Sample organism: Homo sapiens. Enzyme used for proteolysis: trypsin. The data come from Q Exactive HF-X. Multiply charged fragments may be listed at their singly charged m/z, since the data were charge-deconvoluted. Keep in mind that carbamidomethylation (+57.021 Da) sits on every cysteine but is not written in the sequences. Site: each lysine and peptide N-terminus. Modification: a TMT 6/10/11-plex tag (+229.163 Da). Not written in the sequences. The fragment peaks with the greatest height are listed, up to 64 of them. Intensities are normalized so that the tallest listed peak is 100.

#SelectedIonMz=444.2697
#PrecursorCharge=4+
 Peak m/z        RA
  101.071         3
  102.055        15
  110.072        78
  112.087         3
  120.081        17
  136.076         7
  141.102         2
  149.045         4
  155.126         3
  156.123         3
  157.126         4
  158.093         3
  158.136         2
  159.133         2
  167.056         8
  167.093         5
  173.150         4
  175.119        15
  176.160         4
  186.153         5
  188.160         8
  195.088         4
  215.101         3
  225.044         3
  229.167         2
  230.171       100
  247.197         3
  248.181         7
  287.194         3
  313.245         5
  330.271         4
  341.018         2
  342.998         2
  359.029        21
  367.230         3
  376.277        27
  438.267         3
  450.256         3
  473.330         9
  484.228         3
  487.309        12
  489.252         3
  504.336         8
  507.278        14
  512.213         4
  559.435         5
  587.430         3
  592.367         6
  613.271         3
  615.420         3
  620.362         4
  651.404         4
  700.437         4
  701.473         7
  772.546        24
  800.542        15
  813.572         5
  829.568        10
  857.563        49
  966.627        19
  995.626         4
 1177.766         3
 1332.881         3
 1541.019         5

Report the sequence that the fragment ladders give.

Neutral precursor mass: 1773.050 Da, from m/z 444.2697 at charge 4+.

y ladder from the C-terminus, baseline water + proton = 19.018:
y1 376.277: +357.259 = K(+229.16)
y2 504.336: +128.059 = Q
y3 651.404: +147.068 = F
Going from the last y ion to the whole peptide (MH+): 1122.65 = a stretch that the mass alone does not identify

b series, read from the N-terminus, starting from a proton (1.007):
b1 287.194: +286.187 = G with the terminal +229.16
b3 701.473: +414.279 = perhaps G + K(+229.16) (order unknown)
b4 800.542: +99.069 = V
b5 857.563: +57.021 = G

From b 857.563, y 651.404 and the neutral mass: 266.10 = perhaps E + H (order unknown)

That gives G[414.279 Da]VG[266.10 Da]FQK; these steps do not settle the rest.

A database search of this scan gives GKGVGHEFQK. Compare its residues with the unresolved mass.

- K(tmt)G: calculated 414.279, observed 414.279
- HE: calculated 266.102, observed 266.10
Peptide mass: 1773.051 Da (calculated).

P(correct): 0.99
Peak labels:
mz,ion
101.071,imm. Q
102.055,imm. E
110.072,imm. H
120.081,imm. F
230.171,intact tag
287.194,b(1)
376.277,y(1)
450.256,y(5)-H2O(2+)
487.309,y(2)-NH3
504.336,y(2)
651.404,y(3)
701.473,b(3)
772.546,a(4)
800.542,b(4)
829.568,a(5)
857.563,b(5)